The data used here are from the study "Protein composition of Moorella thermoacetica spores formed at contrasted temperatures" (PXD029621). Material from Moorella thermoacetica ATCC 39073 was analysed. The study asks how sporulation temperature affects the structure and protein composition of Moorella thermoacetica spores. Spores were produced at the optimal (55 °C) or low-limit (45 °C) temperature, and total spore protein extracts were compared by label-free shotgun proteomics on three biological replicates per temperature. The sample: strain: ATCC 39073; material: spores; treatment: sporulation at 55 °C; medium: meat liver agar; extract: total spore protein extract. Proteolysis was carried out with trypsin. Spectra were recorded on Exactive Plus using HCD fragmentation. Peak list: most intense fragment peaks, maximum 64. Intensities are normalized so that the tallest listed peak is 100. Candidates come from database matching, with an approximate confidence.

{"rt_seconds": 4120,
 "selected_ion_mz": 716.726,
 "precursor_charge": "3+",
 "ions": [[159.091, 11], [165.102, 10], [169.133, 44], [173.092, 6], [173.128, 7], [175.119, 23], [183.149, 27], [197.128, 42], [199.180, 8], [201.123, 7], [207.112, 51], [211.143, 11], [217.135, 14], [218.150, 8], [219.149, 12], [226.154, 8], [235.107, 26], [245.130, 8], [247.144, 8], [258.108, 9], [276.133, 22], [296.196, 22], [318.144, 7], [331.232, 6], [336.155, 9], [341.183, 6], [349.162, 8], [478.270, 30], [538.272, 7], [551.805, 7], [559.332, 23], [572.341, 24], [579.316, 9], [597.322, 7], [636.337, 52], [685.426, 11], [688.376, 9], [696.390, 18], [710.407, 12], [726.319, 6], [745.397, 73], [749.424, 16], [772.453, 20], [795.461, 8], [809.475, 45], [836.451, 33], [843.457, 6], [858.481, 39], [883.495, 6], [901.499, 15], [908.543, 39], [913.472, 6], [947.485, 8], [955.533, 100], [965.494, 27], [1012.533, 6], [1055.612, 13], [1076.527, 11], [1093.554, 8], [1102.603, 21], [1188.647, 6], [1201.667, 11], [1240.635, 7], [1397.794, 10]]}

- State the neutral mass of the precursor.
  Subtract 1.00728 from the m/z and multiply the result by 3: 2147.156 Da.

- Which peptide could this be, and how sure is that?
  VPKLEEIVFQESLGTM[+15.9949]LAK
Confidence: secure
Not ruled out: none

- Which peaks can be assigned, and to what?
  y2 at 218.15 | y3 at 331.23 | y4 at 478.27 | y5 at 579.32 | y6 at 636.34 | y7 at 749.42 | y8 at 836.45 | y9 at 965.49 | y10 at 1093.55 | b2 at 197.13 | b6 at 696.39 | b7 at 809.48 | b8 at 908.54 | b9 at 1055.61 | y2-NH3 at 201.12 | y6-CH4SO at 572.34 | y7-CH4SO at 685.43 | y8-CH4SO at 772.45 | y9-CH4SO at 901.50 | y9-H2O at 947.49 | y10-NH3 at 1076.53 | y10-H2O 2+ at 538.27 | b4-NH3 2+ at 211.14 | a2 at 169.13 | internal PKLEE at 597.32 | internal PKLEEI at 710.41

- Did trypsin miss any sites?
  The enzyme failed to cut after K3, giving a count of 1.